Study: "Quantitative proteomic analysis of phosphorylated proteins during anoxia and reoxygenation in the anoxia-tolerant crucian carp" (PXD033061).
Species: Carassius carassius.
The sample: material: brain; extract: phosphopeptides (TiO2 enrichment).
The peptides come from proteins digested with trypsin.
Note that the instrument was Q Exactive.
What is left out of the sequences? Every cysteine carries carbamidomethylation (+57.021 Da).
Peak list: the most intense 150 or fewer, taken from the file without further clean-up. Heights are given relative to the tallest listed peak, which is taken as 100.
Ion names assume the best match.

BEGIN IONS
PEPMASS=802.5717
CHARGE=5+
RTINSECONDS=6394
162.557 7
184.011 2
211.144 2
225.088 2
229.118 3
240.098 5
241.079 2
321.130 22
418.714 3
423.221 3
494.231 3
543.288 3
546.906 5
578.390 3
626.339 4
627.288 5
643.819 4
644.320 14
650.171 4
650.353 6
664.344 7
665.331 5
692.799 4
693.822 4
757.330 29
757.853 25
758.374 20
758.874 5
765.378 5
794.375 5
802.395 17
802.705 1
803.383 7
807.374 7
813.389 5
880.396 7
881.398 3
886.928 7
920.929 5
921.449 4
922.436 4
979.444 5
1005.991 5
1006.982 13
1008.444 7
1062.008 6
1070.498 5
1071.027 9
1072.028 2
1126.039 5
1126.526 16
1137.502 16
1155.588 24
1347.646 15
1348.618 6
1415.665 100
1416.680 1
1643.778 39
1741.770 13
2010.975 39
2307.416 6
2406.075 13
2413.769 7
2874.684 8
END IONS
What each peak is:
internal PL	211.14
internal EV	229.12
y3	423.22
b11²⁺	627.29
b12-H3PO4²⁺	643.82
y5	650.35
y11-H2O²⁺	665.33
b12²⁺	692.80
b13²⁺	757.33
y6	765.38
y7	880.40
y7+i	881.40
y15²⁺	920.93
b18-H3PO4²⁺	979.44
y17²⁺	1005.99
y8	1008.44
y18-NH3²⁺	1062.01
y18²⁺	1070.50
y19-NH3²⁺	1126.04
y9	1137.50
b11-H3PO4	1155.59
y11	1347.65
b13-H3PO4	1415.67
b13-H3PO4+i	1416.68
b15-H3PO4	1643.78
b15	1741.77
y17	2010.98
Assignment: GS[Phospho]LHKHELAEAMEVEQEGLVEHQPLEQDDLNFEK, 0.90
Monoisotopic mass: 4007.8248 Da
Intensity explained: 56%
Peptide ends: one end was not made by the enzyme
Residues whose order the peaks leave open: G1-A11, V14-E15, G18-L19, V20-Q23, P24-L25, L30-N31, F32-K34